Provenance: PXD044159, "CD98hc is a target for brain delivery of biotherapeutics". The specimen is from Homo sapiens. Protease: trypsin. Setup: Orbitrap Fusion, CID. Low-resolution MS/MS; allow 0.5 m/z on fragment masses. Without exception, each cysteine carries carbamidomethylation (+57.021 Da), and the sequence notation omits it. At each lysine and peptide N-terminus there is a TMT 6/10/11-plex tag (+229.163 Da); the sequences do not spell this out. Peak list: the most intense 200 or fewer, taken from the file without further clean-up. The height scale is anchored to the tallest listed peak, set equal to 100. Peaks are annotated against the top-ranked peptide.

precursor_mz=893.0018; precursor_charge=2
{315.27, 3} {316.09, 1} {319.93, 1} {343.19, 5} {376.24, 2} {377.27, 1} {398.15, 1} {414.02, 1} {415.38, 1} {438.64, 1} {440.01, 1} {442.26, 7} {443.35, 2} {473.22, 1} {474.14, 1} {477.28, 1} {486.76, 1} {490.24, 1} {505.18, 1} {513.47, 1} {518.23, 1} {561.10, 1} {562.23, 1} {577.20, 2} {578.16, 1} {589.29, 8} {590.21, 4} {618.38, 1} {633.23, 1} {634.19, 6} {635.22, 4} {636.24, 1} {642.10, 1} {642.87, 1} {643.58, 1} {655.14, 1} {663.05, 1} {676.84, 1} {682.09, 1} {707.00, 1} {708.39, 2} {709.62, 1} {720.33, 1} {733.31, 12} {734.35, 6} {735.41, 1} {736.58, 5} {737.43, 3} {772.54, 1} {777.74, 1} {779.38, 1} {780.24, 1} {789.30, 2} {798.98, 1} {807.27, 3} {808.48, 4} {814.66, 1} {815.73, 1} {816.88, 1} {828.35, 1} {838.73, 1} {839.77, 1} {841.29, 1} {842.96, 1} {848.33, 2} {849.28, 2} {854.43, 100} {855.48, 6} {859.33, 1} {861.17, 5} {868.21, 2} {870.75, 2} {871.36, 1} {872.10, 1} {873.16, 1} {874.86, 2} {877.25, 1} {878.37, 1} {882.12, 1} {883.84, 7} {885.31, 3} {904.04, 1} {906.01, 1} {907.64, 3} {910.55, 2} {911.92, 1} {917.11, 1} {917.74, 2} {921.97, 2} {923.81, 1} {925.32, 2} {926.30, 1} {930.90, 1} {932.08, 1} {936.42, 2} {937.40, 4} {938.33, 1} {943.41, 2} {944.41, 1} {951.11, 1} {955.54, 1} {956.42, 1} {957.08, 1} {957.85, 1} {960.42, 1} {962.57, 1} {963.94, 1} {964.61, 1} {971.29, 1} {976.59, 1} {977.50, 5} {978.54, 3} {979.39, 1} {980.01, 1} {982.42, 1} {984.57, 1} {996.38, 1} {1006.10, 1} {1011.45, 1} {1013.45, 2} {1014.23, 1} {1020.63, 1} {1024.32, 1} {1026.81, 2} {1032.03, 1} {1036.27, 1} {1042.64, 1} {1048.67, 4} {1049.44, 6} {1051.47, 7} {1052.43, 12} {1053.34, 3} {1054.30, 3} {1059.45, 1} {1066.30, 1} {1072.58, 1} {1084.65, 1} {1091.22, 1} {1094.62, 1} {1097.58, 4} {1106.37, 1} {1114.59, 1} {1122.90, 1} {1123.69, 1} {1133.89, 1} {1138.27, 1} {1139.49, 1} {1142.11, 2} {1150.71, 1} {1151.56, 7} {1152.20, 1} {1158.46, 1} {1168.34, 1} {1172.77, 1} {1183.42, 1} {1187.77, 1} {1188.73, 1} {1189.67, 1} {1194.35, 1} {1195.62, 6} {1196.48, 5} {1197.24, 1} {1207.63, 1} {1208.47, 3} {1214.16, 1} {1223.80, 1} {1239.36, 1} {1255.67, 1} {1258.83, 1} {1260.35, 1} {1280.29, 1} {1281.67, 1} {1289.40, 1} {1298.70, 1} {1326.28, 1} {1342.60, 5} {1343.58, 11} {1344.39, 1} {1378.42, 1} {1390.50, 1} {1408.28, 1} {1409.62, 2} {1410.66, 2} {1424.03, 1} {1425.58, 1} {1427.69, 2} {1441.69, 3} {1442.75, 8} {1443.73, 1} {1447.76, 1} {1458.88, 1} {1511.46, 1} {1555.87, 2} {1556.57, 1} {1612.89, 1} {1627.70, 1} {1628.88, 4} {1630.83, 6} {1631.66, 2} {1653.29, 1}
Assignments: a1 at 315.27; b1 at 343.19; b2 at 442.26; b2+i at 443.35; b3 at 589.29; b3+i at 590.21; y4 at 634.19; y5 at 733.31; y5+i at 734.35; b5-H2O at 789.30; y6 at 848.33; y7 at 977.50; y7+i at 978.54; b7 at 1051.47; y9 at 1195.62; y9+i at 1196.48; y10 at 1342.60; y11 at 1441.69
Proposed sequence: LVFFAEDVGSNK via the M+1 peak 0.90
Modifications: only the fixed ones
Intensity explained: 20%
Precursor neutral mass: 1783.989 Da (M+1 peak)